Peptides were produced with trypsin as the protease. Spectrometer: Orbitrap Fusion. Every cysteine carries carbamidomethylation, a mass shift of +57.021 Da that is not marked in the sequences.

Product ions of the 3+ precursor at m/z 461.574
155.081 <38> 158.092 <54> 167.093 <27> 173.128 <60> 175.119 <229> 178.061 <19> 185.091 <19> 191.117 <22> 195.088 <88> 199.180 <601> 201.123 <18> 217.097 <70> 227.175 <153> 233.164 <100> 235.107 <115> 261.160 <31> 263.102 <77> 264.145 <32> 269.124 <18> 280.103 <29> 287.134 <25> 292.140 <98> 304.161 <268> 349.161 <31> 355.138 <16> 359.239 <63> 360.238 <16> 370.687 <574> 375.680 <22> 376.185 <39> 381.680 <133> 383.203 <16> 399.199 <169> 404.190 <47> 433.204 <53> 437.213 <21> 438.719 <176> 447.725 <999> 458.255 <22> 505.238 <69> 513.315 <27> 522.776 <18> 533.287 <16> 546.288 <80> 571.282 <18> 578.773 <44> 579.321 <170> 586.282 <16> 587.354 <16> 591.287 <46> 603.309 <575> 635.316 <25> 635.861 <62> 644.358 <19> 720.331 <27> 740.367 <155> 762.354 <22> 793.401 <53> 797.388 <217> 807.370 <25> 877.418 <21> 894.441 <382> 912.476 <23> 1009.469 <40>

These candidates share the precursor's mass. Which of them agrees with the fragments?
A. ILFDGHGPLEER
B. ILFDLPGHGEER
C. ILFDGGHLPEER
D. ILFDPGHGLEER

ILFDPGHGLEER, labeled D.

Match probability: 99%
Peak identities: 155.081: PG internal, 158.092: y1-NH3, 167.093: GH-CO internal, 175.119: y1, 195.088: GH internal, 199.180: a2, 227.175: b2, 233.164: LF-CO internal, 235.107: FD-CO internal, 261.160: LF internal, 263.102: FD internal, 287.134: y2-NH3, 292.140: PGH internal, 304.161: y2, 349.161: PGHG internal, 370.687: y6++, 376.185: LFD internal, 399.199: y7++, 433.204: y3, 437.213: HGLE internal, 438.719: y8-H2O++, 447.725: y8++, 505.238: y9++, 546.288: y4, 578.773: y10++, 586.282: y5-NH3, 591.287: PGHGLE internal, 603.309: y5, 635.316: y11++, 740.367: y6, 797.388: y7, 877.418: y8-NH3, 894.441: y8, 1009.469: y9